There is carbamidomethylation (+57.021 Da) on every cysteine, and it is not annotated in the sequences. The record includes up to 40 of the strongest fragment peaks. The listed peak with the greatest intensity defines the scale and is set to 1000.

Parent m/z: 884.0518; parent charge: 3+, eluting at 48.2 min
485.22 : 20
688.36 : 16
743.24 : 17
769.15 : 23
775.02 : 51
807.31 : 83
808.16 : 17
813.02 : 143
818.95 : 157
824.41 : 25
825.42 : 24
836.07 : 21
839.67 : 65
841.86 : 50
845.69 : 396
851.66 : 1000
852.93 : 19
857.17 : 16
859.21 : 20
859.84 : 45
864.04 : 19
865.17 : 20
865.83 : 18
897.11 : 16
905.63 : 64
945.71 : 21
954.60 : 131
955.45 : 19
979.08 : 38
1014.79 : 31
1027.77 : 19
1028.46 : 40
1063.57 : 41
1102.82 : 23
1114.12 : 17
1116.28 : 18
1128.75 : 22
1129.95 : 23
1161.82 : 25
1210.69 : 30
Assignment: TEYMAFPKPFESSS(+79.97)S(+79.97)LGAEKQR
ID confidence: 0.15
Competing matches: TEYMAFPKPFES(+79.97)SSS(+79.97)LGAEKQR (prob. 0.15); TEYMAFPKPFESS(+79.97)SS(+79.97)LGAEKQR (prob. 0.15); TEYMAFPKPFESS(+79.97)S(+79.97)SLGAEKQR (prob. 0.15)
Positional isomers that this scan does not fully resolve.
Neutral mass: 2649.134 Da
Fragment annotation, assuming the first: y20+++ (807.31), p-H3PO4+++ (851.66), y16-H3PO4++ (905.63), y16++ (954.60), y17-H3PO4++ (979.08), y18-H3PO4++ (1014.79), y18++ (1063.57), y20-H3PO4++ (1161.82), y20++ (1210.69)

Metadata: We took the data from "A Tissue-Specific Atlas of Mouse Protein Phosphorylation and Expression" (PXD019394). The specimen is from Mus musculus. Conditions of this sample: run type: fraction series; material: testis; extract: phosphopeptides, SCX-IMAC enrichment; fraction: 8. Digest: trypsin. Instrument: LTQ Orbitrap, CID. Fragments were measured at unit resolution, so match them within 0.5 m/z.